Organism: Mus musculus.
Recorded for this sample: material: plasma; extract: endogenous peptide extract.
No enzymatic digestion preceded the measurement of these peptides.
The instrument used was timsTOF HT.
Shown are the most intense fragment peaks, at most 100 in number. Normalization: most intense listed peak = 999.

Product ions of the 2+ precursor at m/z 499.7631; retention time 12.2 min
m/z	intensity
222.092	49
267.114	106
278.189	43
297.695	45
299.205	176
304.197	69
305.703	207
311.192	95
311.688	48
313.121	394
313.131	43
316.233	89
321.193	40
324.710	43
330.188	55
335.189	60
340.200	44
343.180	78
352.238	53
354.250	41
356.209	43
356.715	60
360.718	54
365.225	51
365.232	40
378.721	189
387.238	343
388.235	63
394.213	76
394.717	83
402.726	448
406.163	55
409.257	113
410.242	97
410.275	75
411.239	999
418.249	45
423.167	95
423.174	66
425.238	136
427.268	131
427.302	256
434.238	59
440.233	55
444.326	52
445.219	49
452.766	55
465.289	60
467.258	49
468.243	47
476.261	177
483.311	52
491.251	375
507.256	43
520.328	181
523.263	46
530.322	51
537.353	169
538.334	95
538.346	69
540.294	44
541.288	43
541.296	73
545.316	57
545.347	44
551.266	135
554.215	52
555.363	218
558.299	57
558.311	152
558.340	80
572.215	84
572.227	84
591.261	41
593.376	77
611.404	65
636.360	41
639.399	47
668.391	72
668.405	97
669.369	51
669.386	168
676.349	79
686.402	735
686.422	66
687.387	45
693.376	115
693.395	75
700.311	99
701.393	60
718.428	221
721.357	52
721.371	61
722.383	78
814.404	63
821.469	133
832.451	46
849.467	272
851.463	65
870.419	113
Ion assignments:
b5++	278.19
b3	299.21
y2	313.12
b6-NH3++	335.19
b4-NH3	410.28
internal QMY	423.17
b7++	425.24
internal GIKQ	427.27
b4	427.30
precursor-NH3++	491.25
b5-H2O	537.35
b5-NH3	538.33
internal KQMY	551.27
b5	555.36
y4	572.22
b6-H2O	668.39
b6-NH3	669.37
b6	686.40
y5	700.31
a7	821.47
b7-NH3	832.45
b7	849.47
y7	870.42
Call: KGIKQMYM
Estimated probability: 99%
Elemental formula: C44H75N11O11S2 | Theoretical neutral mass: 997.5089 Da | Intensity explained: 36% | Backbone bonds with an ion: 6 of 7 | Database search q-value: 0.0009 | Precursor neutral mass: 997.512 Da